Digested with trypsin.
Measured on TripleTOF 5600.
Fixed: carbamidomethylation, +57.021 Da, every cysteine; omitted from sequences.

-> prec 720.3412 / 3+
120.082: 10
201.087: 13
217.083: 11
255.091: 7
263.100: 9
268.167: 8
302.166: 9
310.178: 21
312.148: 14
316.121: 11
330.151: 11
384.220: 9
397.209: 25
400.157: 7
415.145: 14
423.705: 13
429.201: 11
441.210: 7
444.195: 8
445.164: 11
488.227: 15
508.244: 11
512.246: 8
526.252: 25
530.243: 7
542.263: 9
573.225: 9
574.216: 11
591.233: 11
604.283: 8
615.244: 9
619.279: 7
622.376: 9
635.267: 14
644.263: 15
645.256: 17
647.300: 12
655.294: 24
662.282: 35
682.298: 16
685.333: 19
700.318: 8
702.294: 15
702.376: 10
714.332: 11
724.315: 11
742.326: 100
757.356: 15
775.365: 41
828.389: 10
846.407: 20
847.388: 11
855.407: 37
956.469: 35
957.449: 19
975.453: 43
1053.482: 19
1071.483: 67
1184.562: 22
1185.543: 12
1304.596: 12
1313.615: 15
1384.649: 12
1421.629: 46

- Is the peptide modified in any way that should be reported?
  No, there is none to report.

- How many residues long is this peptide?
  19 residues.

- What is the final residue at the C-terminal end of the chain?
  The residue is lysine (K).

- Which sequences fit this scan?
  - QAFDEAIAELDTLSEESYK, 99%

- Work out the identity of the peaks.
  120.082 [imm F], 201.087 [internal EA], 217.083 [internal DT], 310.178 [y2], 330.151 [b3-NH3], 397.209 [y3], 429.201 [internal DEAI], 444.195 [b4-H2O], 445.164 [b4-NH3], 508.244 [y4-H2O], 526.252 [y4], 573.225 [b5-H2O], 574.216 [b5-NH3], 591.233 [b5], 644.263 [b6-H2O], 645.256 [b6-NH3], 655.294 [y5], 662.282 [b6], 714.332 [prec-H2O³⁺], 724.315 [y6-H2O], 742.326 [y6], 757.356 [b7-H2O], 775.365 [b7], 828.389 [b8-H2O], 846.407 [b8], 855.407 [y7], 956.469 [y8], 957.449 [b9-H2O], 975.453 [b9], 1053.482 [y9-H2O], 1071.483 [y9], 1184.562 [y10], 1185.543 [b11-H2O], 1304.596 [b12], 1313.615 [y11], 1384.649 [y12]

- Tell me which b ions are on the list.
  b5, b6, b7, b8, b9 and b12.